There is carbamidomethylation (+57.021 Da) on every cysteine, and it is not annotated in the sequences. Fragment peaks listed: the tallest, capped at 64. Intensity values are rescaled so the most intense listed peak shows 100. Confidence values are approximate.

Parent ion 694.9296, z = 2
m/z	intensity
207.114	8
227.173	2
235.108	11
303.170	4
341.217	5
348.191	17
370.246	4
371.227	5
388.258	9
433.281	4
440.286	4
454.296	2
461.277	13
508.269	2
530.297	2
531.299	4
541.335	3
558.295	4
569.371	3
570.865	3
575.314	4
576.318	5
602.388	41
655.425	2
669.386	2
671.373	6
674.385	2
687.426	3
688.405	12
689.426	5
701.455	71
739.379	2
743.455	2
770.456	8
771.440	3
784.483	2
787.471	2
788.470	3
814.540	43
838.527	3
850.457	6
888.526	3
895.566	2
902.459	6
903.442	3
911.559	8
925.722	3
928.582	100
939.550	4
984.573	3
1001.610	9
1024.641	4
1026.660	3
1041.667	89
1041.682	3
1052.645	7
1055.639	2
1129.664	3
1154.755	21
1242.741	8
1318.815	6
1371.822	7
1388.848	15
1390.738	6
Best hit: AYILNLVK[+86.0368]QIK - probable, 90%
PTMs: hydroxyisobutyrylation on K8
Monoisotopic mass: 1387.8439 Da
Precursor mass error: +0.5 ppm
Matched intensity: 82%
Bond coverage: 9 of 10
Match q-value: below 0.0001
Source protein: T-complex protein 1 subunit delta (Cct4, P80315)
Position in protein: 281-291
Species: Mus musculus
Precursor neutral mass: 1387.845 Da
Order not shown by the fragments: A1-Y2
Explained peaks:
207.114	8	a2
227.173	2	internal IL
235.108	11	b2
303.170	4	n/a
341.217	5	internal ILN
348.191	17	b3
370.246	4	y3-H2O
371.227	5	y3-NH3
388.258	9	y3
433.281	4	a4
440.286	4	internal LNLV
454.296	2	n/a
461.277	13	b4
508.269	2	n/a
530.297	2	n/a
531.299	4	n/a
541.335	3	internal NLVK[+86.0368]
558.295	4	b5-NH3
569.371	3	y9-NH3^2
570.865	3	n/a
575.314	4	b5
576.318	5	n/a
602.388	41	y4
655.425	2	n/a
669.386	2	n/a
671.373	6	b6-NH3
674.385	2	n/a
687.426	3	n/a
688.405	12	b6
689.426	5	n/a
701.455	71	y5
739.379	2	n/a
743.455	2	n/a
770.456	8	b7-NH3
771.440	3	n/a
784.483	2	n/a
787.471	2	b7
788.470	3	n/a
814.540	43	y6
838.527	3	n/a
850.457	6	n/a
888.526	3	n/a
895.566	2	n/a
902.459	6	n/a
903.442	3	n/a
911.559	8	y7-NH3
925.722	3	n/a
928.582	100	y7
939.550	4	n/a
984.573	3	b8-NH3
1001.610	9	b8
1024.641	4	y8-NH3
1026.660	3	n/a
1041.667	89	y8
1041.682	3	n/a
1052.645	7	n/a
1055.639	2	n/a
1129.664	3	b9
1154.755	21	y9
1242.741	8	b10
1318.815	6	n/a
1371.822	7	n/a
1388.848	15	precursor
1390.738	6	n/a

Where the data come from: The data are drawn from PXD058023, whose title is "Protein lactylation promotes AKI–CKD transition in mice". organism=Mus musculus. Sample conditions: material: kidney. Proteins were cut into peptides with trypsin. The peptides were measured on timsTOF Pro. Charge deconvolution was applied to those fragments whose charge was readable.